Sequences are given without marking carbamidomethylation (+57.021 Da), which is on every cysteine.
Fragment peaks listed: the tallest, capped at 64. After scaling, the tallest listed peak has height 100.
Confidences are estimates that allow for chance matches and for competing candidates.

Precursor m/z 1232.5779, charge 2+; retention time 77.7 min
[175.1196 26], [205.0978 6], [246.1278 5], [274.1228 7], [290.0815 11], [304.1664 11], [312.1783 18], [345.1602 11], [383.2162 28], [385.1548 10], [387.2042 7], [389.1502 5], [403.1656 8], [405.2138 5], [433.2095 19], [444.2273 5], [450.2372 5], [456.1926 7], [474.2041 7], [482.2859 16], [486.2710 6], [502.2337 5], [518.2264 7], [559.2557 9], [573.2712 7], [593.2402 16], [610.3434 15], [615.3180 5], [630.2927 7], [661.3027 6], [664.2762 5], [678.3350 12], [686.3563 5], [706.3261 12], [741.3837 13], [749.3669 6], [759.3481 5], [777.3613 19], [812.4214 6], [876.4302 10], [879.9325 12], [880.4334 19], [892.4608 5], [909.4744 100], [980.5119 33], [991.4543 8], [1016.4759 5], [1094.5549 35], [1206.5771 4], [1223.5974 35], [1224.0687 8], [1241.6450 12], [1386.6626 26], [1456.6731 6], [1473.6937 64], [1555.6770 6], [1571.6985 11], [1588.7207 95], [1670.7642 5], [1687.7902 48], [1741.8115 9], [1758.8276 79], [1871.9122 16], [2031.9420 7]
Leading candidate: FGVECIAVDSYENAPAMQVAHR - very high, 99%
Elemental formula: C106H162N30O34S2
Calculated mass: 2463.1311 Da
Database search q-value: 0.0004
Protein: Formate-dependent phosphoribosylglycinamide formyltransferase (purT, A6VIB2)
Observed mass: 2463.141 Da
Order taken from the database: F1-G2
Interpreted peaks:
y1: 175.1196
y2: 312.1783
y3: 383.2162
y4: 482.2859
y5: 610.3434
y6: 741.3837
y7: 812.4214
y8: 909.4744
y9: 980.5119
y10: 1094.5549
y11: 1223.5974
y12: 1386.6626
y13: 1473.6937
y14: 1588.7207
y15: 1687.7902
y16: 1758.8276
y17: 1871.9122
y18: 2031.9420
y18 2+: 1016.4759
b2: 205.0978
b3: 304.1664
b4: 433.2095
b5: 593.2402
b6: 706.3261
b7: 777.3613
b8: 876.4302
b9: 991.4543
b14: 1555.6770
y11-NH3: 1206.5771
y13-NH3: 1456.6731
y14-NH3: 1571.6985
y15-NH3: 1670.7642
y16-NH3: 1741.8115
b7-H2O: 759.3481
a4: 405.2138
a7: 749.3669
parent-NH3 2+: 1224.0687
int. CI-CO: 246.1278
int. CI: 274.1228
int. EC: 290.0815
int. CIA: 345.1602
int. ECI-H2O: 385.1548
int. VEC: 389.1502
int. ECI: 403.1656
int. CIAV: 444.2273
int. ECIA: 474.2041
int. VECI: 502.2337

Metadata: The sample was taken from Methanococcus maripaludis. The study asks which genes and proteins of the methanogenic archaeon Methanococcus maripaludis respond to selenium supply. Five replicate cultures grown with selenite (culture 0) were serially passaged eight times in selenium-free medium (cultures 1 to 8), and the proteome and transcriptome of selenium-adequate and selenium-depleted cells were compared. Selenium sources and putative transporter mutants were further tested with a reporter strain. Experimental condition: strain: JJ (DSM 2067); genome: CP026606; material: cells; medium: McSe medium. Digestion protease: trypsin. Acquired on Q Exactive with HCD.